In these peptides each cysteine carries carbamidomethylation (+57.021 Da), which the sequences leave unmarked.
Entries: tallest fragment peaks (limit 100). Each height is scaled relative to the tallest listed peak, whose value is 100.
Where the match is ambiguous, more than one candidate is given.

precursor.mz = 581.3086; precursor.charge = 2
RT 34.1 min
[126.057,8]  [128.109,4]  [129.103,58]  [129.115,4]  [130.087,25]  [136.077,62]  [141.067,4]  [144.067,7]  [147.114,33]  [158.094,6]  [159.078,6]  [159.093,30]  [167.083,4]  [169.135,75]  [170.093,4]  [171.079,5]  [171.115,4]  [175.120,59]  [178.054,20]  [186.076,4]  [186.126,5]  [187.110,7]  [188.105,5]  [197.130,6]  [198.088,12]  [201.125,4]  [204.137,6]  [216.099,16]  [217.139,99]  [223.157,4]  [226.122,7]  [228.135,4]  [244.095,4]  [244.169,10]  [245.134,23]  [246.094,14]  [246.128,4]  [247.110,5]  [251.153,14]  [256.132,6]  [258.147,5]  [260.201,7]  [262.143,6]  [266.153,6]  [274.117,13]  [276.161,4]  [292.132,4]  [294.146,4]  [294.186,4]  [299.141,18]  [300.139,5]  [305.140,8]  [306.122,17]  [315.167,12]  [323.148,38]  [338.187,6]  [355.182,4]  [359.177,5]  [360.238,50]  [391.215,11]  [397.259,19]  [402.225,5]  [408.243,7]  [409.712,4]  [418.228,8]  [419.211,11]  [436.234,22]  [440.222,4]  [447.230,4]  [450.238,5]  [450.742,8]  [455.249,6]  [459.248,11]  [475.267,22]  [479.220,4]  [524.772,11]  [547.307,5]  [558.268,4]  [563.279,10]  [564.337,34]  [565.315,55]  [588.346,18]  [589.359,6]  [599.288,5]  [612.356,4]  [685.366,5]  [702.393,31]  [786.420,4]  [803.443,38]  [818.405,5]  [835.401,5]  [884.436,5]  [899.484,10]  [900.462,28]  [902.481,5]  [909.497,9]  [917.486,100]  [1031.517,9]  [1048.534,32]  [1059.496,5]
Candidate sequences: {"IMNTNIDGKR": "99%"}
Modified residues: none
Theoretical neutral mass: 1160.5972 Da
Precursor error: +4.7 ppm
Matched intensity: 38%
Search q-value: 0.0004
Order not fixed by the main ion series: G8-K9
Interpreted peaks:
* 129.115 = imm R
* 158.094 = y1-NH3
* 175.120 = y1
* 217.139 = a2
* 245.134 = b2
* 359.177 = b3
* 360.238 = y3
* 402.225 = y7²⁺
* 450.238 = y8-H2O²⁺
* 459.248 = y8²⁺
* 475.267 = y4
* 524.772 = y9²⁺
* 588.346 = y5
* 685.366 = y6-NH3
* 702.393 = y6
* 786.420 = y7-NH3
* 803.443 = y7
* 899.484 = y8-H2O
* 900.462 = y8-NH3
* 917.486 = y8
* 1048.534 = y9

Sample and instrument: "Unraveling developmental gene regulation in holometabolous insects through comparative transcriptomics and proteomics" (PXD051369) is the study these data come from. Taxon: Bombyx mori. Recorded for this sample: material: whole animal; time: egg, freshly laid (white); stage: egg. Protease used: trypsin. Instrument = Orbitrap Exploris 480; fragmentation = HCD.